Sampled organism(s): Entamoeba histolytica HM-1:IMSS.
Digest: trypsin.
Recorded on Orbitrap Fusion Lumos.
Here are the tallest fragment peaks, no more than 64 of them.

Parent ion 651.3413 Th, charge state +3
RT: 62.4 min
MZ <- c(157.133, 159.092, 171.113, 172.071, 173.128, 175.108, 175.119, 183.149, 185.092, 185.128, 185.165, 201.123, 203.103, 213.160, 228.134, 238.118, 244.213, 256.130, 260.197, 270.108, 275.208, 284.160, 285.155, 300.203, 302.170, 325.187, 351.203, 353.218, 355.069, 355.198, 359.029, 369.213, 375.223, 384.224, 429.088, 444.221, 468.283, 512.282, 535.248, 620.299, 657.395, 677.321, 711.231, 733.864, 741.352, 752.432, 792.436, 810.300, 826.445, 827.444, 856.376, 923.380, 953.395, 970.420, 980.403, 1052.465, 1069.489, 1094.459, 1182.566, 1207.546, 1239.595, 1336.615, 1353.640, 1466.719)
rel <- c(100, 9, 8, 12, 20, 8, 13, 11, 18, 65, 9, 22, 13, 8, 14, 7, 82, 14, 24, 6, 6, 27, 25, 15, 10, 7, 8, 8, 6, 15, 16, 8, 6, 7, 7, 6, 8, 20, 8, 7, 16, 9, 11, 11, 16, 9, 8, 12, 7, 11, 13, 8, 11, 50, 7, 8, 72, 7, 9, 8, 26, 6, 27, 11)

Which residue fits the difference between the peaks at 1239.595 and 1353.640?
Peak-to-peak difference 114.045; matches asparagine (N), residue mass 114.043.

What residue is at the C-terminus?
K = lysine.

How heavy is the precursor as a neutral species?
M = (m/z − 1.00728) × 3 = 1951.002 Da.

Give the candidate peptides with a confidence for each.
IATTVLNGIVNDNDHDIK
Estimated probability: 99%

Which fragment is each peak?
260.197 [y2], 375.223 [y3], 512.282 [y4], 741.352 [y6], 856.376 [y7], 970.420 [y8], 1069.489 [y9], 535.248 [y9++], 1182.566 [y10], 1239.595 [y11], 620.299 [y11++], 1353.640 [y12], 677.321 [y12++], 1466.719 [y13], 733.864 [y13++], 185.128 [b2], 953.395 [y8-NH3], 1052.465 [y9-NH3], 1336.615 [y12-NH3], 369.213 [b4-H2O], 468.283 [b5-H2O], 752.432 [b8-H2O], 157.133 [a2], 171.113 [internal GI], 172.071 [internal NG], 173.128 [internal TV-CO], 175.108 [internal TT-CO], 185.092 [internal TT-H2O], 185.165 [internal VL-CO], 201.123 [internal TV], 203.103 [internal TT], 213.160 [internal VL], 228.134 [internal LN], 284.160 [internal TTV-H2O], 285.155 [internal LNG], 302.170 [internal TTV], 384.224 [internal VLNG]

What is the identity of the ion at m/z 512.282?
m/z 512.282 represents y4, namely the last 4 residues (HDIK), charge 1+.

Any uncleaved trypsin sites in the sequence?
No missed cleavages.

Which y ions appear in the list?
y2, y3, y4, y6, y7, y8, y9, y10, y11, y12 and y13.

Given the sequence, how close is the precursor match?
The theoretical m/z is 651.3410, which gives an error of +0.5 ppm.